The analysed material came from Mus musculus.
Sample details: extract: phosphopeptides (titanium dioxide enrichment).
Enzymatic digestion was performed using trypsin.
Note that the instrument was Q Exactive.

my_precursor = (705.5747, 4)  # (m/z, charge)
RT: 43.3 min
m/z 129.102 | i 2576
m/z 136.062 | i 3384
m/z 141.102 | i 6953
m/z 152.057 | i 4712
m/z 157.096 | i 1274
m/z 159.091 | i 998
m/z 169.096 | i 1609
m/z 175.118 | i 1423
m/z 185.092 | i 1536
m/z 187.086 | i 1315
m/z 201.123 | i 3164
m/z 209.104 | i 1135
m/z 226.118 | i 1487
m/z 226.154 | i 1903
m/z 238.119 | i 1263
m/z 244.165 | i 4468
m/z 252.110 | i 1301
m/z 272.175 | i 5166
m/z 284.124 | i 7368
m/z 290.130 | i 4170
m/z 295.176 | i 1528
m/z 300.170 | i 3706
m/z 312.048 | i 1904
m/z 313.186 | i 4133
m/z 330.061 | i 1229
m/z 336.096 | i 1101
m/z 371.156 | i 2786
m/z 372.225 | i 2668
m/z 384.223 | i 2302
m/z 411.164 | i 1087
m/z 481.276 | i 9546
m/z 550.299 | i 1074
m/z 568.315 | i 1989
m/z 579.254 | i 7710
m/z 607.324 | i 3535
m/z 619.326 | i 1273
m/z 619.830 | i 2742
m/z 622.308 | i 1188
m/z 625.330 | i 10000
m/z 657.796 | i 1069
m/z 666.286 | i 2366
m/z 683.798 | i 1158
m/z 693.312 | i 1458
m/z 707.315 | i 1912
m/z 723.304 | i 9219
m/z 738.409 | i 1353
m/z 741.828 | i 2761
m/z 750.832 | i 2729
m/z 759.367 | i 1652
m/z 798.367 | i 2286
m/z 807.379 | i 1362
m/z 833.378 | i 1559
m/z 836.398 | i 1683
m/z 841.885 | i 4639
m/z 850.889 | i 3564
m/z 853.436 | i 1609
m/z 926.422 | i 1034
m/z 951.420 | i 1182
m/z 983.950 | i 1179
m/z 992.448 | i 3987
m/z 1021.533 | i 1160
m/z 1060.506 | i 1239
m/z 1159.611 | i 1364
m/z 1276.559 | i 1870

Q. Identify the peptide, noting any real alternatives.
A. LWQGHHATESEHSLSPADLGSPAS[+79.9663]PK
Confidence: 99%

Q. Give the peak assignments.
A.
mz,ion
129.102,y1-18
141.102,internal-PA-28
157.096,y3-98^2+
159.091,imm(W)
169.096,internal-PA
185.092,internal-SP
201.123,internal-SL
209.104,internal-HA
226.154,y2-18
244.165,y2
272.175,a2
284.124,internal-PAD
290.130,y5^2+
300.170,b2
313.186,y3-98
336.096,internal-PAS[+79.9663]
371.156,internal-SPAD
384.223,y4-98
411.164,y3
481.276,y5-98
568.315,y6-98
579.254,y5
622.308,b5
625.330,y7-98
666.286,y6
707.315,b12^2+
723.304,y7
738.409,y8-98
741.828,b13-18^2+
750.832,b13^2+
759.367,b6
798.367,b14-18^2+
807.379,b14^2+
836.398,y8
841.885,b15-18^2+
850.889,b15^2+
853.436,y9-98
926.422,b17-17^2+
951.420,y9
992.448,b18^2+
1021.533,y11-98
1060.506,b9
1276.559,b11

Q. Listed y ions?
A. y2, y3, y5, y6, y7, y8 and y9.